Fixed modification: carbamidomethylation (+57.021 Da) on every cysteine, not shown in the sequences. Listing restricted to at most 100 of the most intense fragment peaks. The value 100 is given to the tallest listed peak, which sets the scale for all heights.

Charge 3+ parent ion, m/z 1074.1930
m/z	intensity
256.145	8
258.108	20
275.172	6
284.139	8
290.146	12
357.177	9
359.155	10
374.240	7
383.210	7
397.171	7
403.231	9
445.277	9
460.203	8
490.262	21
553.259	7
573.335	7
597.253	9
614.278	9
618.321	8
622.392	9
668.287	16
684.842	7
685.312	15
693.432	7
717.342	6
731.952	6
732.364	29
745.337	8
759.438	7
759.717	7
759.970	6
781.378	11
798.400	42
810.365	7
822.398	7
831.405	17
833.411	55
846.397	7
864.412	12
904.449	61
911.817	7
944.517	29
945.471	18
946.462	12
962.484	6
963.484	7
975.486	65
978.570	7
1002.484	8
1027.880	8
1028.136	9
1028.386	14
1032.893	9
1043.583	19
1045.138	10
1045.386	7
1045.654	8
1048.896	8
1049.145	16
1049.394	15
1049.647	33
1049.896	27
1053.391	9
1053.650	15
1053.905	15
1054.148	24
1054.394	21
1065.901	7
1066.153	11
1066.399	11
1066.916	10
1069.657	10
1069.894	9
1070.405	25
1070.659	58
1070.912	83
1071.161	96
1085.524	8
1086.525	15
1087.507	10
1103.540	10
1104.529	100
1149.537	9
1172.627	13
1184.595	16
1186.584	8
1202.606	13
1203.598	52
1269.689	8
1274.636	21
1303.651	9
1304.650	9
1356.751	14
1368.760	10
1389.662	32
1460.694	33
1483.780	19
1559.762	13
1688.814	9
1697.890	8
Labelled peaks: y2 +DR 290.146, y3 +L 403.231, y4 +S 490.262, y5 +Q 618.321, y6 +N 732.364, y7 +T 833.411, y8 +A 904.449, y9 +A 975.486, y10 +E 1104.529, y11 +V 1203.598, y12 +A 1274.636, y13 +D 1389.662, y14 +A 1460.694, y15 +V 1559.762, y16 +E 1688.814, b6 614.278, b7 +A 685.312, b8 +I 798.400, b9 +F 945.471, b10 +G 1002.484, b11 +T 1103.540, b12 +V 1202.606, b13 +T 1303.651, y10-NH3 1087.507, b4-NH3 397.171, b6-NH3 597.253, b7-NH3 668.287, b8-NH3 781.378, b11-H2O 1085.524, b12-H2O 1184.595, int QE 258.108, int QEV 357.177, int TQE 359.155, int TTQE 460.203, b13 M+1 1304.650
Ranking:
  QVGEAEAIFGTVTTQEVADAVEAATNQSLDR | 99%
Elemental formula: C135H218N38O53 | Monoisotopic mass: 3219.5531 Da | Share of listed intensity explained: 45% | Source protein: Large ribosomal subunit protein bL9 (rplI, P42352) | Protein positions: 87-117 | Protein's organism: Synechocystis sp. | Precursor neutral mass: 3219.557 Da | Order not shown by the fragments: Q1-E6, T14-Q15, D30-R31
Probable co-eluting peptide: VALGPAIAGEVYQVDPWVALEVGQSVQAVQK (3+, m/z 1074.58): y2 275.172, y3 374.240, y4 445.277, y5 573.335, b7 622.392, b8 693.432, y7 759.438, y9 944.517, y10 1043.583, y11 1172.627, b13 1269.689, y13 1356.751, b14 1368.760, b15 1483.780

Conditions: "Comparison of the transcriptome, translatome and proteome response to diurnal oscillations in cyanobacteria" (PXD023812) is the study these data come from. The sample is from Synechocystis sp. PCC 6803 substr. GT-I. Recorded for this sample: strain: PCC 6803 substrain GT-I; material: cells; medium: BG-11; setting: turbidostat photobioreactor, artificial day-night light regime, 7% CO2. Protein cleavage by trypsin. These are HCD spectra acquired on Q Exactive HF.